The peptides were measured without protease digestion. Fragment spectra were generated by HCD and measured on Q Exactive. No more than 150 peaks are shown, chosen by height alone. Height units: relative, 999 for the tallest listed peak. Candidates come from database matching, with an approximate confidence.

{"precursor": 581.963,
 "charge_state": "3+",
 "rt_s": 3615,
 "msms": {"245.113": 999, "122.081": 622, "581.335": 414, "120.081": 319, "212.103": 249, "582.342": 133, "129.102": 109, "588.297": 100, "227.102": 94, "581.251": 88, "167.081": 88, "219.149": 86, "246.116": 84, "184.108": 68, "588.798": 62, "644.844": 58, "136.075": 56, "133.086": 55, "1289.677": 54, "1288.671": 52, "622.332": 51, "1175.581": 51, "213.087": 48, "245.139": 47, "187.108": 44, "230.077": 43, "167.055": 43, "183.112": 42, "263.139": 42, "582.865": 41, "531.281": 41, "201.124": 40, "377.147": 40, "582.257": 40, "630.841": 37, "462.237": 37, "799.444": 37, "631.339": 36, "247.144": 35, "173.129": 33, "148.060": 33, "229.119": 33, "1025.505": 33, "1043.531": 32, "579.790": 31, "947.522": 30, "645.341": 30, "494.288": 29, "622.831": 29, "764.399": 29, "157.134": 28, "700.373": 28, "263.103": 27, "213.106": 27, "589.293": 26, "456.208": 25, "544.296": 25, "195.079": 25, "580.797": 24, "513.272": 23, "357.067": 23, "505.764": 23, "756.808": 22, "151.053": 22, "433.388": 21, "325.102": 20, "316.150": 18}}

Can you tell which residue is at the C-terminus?
Glutamate (E)

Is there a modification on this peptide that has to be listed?
Modifications to report: none.

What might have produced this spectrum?
- FVKHSTVFDNLPNPE, 0.99

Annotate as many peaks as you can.
148.060 y1; 245.113 y2; 456.208 y4; 247.144 b2; 700.373 b6; 799.444 b7; 531.281 b9++; 1175.581 b10; 588.297 b10++; 1288.671 b11; 644.844 b11++; 227.102 y2-H2O; 494.288 b4-H2O; 1043.531 b9-H2O; 579.790 b10-NH3++; 219.149 a2; 173.129 internal-TV-CO; 183.112 internal-TV-H2O; 184.108 internal-PN-CO; 201.124 internal-TV; 212.103 internal-PN; 230.077 internal-DN; 263.103 internal-FD; 377.147 internal-FDN; 120.081 imm F; 213.106 internal-PN iso1; 246.116 y2 iso1; 588.798 b10++ iso1; 645.341 b11++ iso1; 1289.677 b11 iso1

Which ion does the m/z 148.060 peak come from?
m/z: 148.060 | Ion: y1 | Description: the last residue (E), charge 1+

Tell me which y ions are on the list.
y1, y2 and y4.

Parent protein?
Serotransferrin (TF, Q29443, Bos taurus), residues 227 to 241.